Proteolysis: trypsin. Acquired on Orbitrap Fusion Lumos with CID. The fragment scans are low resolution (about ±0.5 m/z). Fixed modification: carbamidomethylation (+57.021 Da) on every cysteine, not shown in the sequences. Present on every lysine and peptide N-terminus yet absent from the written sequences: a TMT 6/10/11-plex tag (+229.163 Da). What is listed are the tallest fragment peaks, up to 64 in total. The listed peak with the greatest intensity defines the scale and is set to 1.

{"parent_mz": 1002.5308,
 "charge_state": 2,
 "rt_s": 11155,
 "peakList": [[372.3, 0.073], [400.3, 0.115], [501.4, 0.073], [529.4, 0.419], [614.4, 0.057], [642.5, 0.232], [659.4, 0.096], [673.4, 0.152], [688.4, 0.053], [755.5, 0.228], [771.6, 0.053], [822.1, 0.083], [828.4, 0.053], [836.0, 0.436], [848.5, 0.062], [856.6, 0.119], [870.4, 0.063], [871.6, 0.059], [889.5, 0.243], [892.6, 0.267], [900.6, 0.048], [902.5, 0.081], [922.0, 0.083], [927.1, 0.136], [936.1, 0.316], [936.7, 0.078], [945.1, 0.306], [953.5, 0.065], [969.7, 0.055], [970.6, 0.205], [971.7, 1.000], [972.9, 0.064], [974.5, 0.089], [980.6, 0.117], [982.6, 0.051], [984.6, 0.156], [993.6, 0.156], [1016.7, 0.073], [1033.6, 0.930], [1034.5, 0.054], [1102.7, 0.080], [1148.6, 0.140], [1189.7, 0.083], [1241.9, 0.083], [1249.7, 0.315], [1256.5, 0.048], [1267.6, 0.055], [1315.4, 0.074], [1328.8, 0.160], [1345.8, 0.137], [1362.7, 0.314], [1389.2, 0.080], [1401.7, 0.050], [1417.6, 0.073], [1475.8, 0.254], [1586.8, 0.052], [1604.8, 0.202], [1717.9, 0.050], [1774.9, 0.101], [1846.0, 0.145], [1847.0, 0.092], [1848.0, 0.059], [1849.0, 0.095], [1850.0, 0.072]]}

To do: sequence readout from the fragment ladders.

Precursor record: m/z 1002.5308 | charge 2+ | neutral mass 2003.047 Da.

y series, C-terminal residue first, counted from water plus a proton (19.018):
y? 659.4: +640.4 = a gap of unknown composition
y? 902.5: +243.1 = tentatively D + Q, or E + N, or G + W, or R + S, order unknown
y? 1033.6: +131.1 = M
y? 1148.6: +115.0 = D
y? 1249.7: +101.1 = T
y? 1362.7: +113.0 = L/I
y? 1475.8: +113.1 = L/I
y? 1604.8: +129.0 = E
y? 1717.9: +113.1 = L/I
Interval from the last y ion to the full peptide (MH+): 286.2 = G with the terminal +229.16

Here is the b series, read from the N-terminus and starting from a proton (1.007):
b2 400.3: +399.3 = tentatively A + V, or G + L/I, after taking off the terminal +229.16, order unknown
b3 529.4: +129.1 = E
b4 642.5: +113.1 = L/I
b5 755.5: +113.0 = L/I
b6 856.6: +101.1 = T
b7 971.7: +115.1 = D
b8 1102.7: +131.0 = M
b9 1189.7: +87.0 = S
b10 1345.8: +156.1 = R
The whole peptide (MH+ - H2O) lies 640.2 above the last b ion, matching a gap of unknown composition

That gives GLELLTDMSR(640.4 Da); these steps do not settle the rest. Any L could be I.

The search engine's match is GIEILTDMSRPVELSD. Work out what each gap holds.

PVELSD accounts for the 640.4 gap (calc. 640.307).
Its calculated mass is 2003.045 Da, and the precursor gives 2003.047.

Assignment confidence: confident
Explained peaks:
971.7	b(7)
1033.6	y(9)
836.0	b(13)(2+)
529.4	b(3)
936.1	b(15)(2+)
1249.7	y(11)
1362.7	y(12)
892.6	b(14)(2+)
1475.8	y(13)
642.5	b(4)
755.5	b(5)
1604.8	y(14)
1328.8	b(10)-NH3
993.6	precursor-H2O(2+)
1148.6	y(10)
1345.8	b(10)
856.6	b(6)
400.3	b(2)
659.4	y(6)
1189.7	b(9)
902.5	y(8)
1102.7	b(8)
501.4	a(3)
372.3	a(2)
1016.7	y(9)-NH3
953.5	b(7)-H2O
614.4	a(4)
1034.5	y(9) isotope
771.6	b(12)(2+)
1586.8	y(14)-H2O
1717.9	y(15)